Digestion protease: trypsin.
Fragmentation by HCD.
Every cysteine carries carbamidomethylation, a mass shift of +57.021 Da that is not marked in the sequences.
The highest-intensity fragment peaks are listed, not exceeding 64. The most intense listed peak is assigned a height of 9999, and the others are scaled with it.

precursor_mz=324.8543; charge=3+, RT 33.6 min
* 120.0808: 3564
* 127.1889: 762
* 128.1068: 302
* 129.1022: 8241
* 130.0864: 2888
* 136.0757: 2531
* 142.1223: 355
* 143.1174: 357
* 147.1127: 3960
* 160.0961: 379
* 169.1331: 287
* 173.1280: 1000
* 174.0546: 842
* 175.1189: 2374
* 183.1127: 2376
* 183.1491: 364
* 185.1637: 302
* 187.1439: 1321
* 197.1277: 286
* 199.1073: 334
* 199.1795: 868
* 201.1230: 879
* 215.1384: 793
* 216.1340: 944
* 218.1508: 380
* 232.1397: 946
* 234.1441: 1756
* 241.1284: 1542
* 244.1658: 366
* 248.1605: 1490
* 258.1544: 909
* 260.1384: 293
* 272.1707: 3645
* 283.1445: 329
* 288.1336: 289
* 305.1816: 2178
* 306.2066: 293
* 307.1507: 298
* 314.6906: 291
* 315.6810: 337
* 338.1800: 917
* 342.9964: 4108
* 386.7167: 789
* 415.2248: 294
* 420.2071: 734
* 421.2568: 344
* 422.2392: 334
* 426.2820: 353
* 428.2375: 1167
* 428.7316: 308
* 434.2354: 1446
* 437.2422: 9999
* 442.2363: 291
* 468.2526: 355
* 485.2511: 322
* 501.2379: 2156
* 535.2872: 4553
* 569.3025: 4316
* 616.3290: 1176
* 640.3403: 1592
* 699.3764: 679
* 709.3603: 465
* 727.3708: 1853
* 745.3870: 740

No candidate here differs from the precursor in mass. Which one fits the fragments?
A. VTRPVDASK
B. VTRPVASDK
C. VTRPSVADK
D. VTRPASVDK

Answer: A (VTRPVDASK).

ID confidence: 99%
What each peak is: 147.1127 -> y1 | 234.1441 -> y2 | 305.1816 -> y3 | 420.2071 -> y4 | 260.1384 -> y5^2 | 616.3290 -> y6 | 386.7167 -> y7^2 | 437.2422 -> y8^2 | 201.1230 -> b2 | 129.1022 -> y1-18 | 130.0864 -> y1-17 | 216.1340 -> y2-18 | 428.2375 -> y8-18^2 | 428.7316 -> y8-17^2 | 183.1127 -> b2-18 | 173.1280 -> a2 | 468.2526 -> int RPVD